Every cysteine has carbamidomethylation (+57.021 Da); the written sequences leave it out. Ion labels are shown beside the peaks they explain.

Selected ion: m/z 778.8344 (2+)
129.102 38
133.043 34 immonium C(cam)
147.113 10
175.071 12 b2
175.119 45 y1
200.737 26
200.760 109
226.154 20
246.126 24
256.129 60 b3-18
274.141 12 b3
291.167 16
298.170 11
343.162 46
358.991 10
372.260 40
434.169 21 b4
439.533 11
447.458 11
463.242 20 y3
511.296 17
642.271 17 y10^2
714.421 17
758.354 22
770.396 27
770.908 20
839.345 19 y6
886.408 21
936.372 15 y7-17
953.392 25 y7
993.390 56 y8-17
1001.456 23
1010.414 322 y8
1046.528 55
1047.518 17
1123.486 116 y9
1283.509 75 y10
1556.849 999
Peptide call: SSVCIGNTCDCKR
Reliability: 0.99
Modified residues: only the fixed ones; Molecular formula: C58H101N21O23S3; Precursor mass error: +0.1 ppm; Bonds covered: 8 of 12; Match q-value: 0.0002; Protein: Basement membrane-specific heparan sulfate proteoglycan core protein isoform X32 (LOC409722, A0A7M7MMJ1); Order taken from the database: T8-D10, C11-K12

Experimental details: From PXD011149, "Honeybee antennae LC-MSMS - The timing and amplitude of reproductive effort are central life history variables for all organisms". Species: Apis mellifera. Enzyme: trypsin. Data acquired on Q Exactive.